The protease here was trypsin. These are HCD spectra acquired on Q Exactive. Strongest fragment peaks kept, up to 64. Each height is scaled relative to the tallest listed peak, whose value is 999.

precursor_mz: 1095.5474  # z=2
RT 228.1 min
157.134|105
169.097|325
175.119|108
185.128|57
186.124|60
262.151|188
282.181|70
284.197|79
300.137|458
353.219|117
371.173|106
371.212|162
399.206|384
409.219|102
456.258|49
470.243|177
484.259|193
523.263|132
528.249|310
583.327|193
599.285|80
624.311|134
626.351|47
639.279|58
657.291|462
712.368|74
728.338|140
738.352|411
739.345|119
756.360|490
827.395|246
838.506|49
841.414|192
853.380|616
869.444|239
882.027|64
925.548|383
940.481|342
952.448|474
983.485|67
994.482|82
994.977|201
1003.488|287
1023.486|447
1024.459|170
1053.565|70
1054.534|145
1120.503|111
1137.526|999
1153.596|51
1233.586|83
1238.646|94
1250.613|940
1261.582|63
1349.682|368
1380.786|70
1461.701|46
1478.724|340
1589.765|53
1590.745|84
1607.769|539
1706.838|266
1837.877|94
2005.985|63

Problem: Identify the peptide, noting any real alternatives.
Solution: AIPAMVEEVINAVDNTNFSR
Estimated confidence: firm, 99%
Also possible: none found

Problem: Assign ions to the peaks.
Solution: 1137.526 (y10), 1250.613 (y11), 853.380 (y7), 1607.769 (y14), 952.448 (y8), 657.291 (int PAMVEE), 300.137 (int PAM), 1023.486 (y9), 738.352 (y6), 399.206 (int PAMV), 1349.682 (y12), 940.481 (b9), 1478.724 (y13), 169.097 (int PA), 528.249 (int PAMVE), 1003.488 (y18^2), 1706.838 (y15), 994.977 (y18-17^2), 484.259 (b5), 583.327 (b6), 841.414 (b8), 262.151 (y2), 624.311 (y5), 523.263 (y4), 353.219 (b4), 1120.503 (y10-17), 175.119 (y1), 157.134 (a2), 409.219 (y3), 1837.877 (y16), 1238.646 (b12), 1590.745 (y14-17), 1233.586 (y11-17), 994.482 (y18-18^2), 712.368 (b7), 282.181 (b3), 1053.565 (b10), 185.128 (b2), 1589.765 (y14-18), 1461.701 (y13-17)